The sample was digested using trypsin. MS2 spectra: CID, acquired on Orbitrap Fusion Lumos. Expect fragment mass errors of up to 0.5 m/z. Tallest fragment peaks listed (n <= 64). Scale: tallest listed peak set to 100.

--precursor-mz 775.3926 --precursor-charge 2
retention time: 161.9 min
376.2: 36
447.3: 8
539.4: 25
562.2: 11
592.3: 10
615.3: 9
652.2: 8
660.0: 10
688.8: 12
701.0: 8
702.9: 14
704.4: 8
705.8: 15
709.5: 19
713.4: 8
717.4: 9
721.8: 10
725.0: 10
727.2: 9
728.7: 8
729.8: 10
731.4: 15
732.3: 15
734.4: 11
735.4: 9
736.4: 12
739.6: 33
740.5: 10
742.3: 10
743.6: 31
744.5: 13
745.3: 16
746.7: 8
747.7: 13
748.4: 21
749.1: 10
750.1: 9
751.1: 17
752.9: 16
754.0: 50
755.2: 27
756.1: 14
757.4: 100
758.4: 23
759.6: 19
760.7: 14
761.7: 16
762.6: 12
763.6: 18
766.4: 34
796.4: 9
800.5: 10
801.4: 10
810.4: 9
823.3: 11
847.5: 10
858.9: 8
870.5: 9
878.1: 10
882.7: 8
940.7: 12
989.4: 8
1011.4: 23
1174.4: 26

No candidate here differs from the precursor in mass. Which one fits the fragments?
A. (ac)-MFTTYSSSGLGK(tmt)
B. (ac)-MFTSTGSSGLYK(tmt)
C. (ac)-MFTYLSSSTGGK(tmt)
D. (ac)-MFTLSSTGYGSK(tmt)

Choice B, (ac)-MFTSTGSSGLYK(tmt).

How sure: 99%
Annotated peaks: 376.2 = y1 | 539.4 = y2 | 652.2 = y3 | 709.5 = y4 | 796.4 = y5 | 615.3 = y10++ | 688.8 = y11++ | 1011.4 = b10 | 1174.4 = b11 | 592.3 = b5-H2O | 823.3 = b8-H2O | 766.4 = precursor-H2O++